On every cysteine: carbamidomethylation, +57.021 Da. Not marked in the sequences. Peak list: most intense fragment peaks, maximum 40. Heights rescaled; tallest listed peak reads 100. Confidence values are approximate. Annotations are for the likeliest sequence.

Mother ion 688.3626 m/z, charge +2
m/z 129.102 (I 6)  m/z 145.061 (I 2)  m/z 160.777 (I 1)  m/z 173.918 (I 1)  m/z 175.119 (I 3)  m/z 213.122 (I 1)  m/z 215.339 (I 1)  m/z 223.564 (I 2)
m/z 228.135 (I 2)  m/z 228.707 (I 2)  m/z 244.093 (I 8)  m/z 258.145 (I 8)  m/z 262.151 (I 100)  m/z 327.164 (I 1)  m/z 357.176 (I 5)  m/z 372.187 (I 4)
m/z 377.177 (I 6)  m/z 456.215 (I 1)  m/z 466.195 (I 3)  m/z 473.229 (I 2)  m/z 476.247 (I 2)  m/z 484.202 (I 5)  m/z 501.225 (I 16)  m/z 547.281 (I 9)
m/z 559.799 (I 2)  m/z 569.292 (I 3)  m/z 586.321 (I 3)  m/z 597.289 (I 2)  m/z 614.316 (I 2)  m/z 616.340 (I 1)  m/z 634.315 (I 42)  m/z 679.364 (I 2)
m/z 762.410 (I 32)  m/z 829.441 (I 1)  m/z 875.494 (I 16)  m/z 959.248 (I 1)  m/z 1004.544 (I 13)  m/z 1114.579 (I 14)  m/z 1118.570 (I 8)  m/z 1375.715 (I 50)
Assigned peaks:
ion	m/z
b2+	145.061
y1+	175.119
LN internal	228.135
NE internal	244.093
b3+	258.145
y2+	262.151
LNE internal	357.176
b4+	372.187
y3+	377.177
y4+	476.247
b5-NH3+	484.202
b5+	501.225
y5+	547.281
y10++	559.799
a6+	586.321
b6-NH3+	597.289
b6+	614.316
y11++	616.340
y6+	634.315
p-H2O++	679.364
y7+	762.410
b8+	829.441
y8+	875.494
y9+	1004.544
b11+	1114.579
y10+	1118.570
p+	1375.715
Hits:
1. SGLNELKSAVDSR [0.99]
Monoisotopic mass: 1374.7103 Da | Mass error: +0.2 ppm | Protein: Uncharacterized protein (NVIE_014250, A0A060HK41) | Location: 234-246 | Observed mass: 1374.711 Da

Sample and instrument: The sample derives from Nitrososphaera viennensis EN76. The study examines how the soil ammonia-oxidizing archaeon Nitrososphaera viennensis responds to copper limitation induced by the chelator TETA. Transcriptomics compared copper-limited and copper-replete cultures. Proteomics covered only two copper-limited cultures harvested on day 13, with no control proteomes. The peptides result from digestion with trypsin. The measurements were made on Q Exactive Plus. These are deconvoluted peaks, so an ion of higher charge, the precursor included, can appear at its 1+ m/z.